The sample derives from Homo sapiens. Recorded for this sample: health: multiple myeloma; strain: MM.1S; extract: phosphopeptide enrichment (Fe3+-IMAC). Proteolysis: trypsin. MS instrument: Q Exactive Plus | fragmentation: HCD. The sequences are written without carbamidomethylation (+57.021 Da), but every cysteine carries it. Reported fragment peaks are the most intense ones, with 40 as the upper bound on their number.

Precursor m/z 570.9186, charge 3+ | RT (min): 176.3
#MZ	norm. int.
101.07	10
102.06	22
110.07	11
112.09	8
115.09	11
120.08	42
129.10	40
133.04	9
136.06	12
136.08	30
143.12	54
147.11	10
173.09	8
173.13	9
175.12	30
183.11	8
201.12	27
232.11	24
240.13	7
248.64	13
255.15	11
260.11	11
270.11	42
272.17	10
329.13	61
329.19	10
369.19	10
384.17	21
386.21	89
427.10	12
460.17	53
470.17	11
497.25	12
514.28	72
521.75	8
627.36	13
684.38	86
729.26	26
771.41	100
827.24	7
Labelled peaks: y1 = 175.12 | y2 = 272.17 | y3 = 329.19 | y4 = 386.21 | y5 = 514.28 | y6 = 627.36 | y7 = 684.38 | y8 = 771.41 | b2 = 260.11 | b3 = 427.10 | b7 = 827.24 | y2-17 = 255.15 | y4-17 = 369.19 | y5-17 = 497.25 | b3-98 = 329.13 | b4-98 = 460.17 | b7-98 = 729.26 | a1 = 133.04 | a2 = 232.11 | internal-IS-28 = 173.13 | internal-IS-18 = 183.11 | internal-IS = 201.12 | internal-PGD = 270.11 | imm. Q = 101.07 | imm. R-17 = 112.09
Best candidate: CVS(+79.97)MPGDISGLQGGPR, 0.99
Mods: phosphorylation on S3 | Elemental formula: C66H112N21O26PS2 | Calculated monoisotopic mass: 1709.7266 Da | Precursor mass error: +4.3 ppm | Share of listed intensity explained: 72% | Backbone bonds with an ion: 11 of 15 | Organism: Homo sapiens | Observed mass: 1709.734 Da | Residues whose order the peaks leave open: C1-V2, M4-D7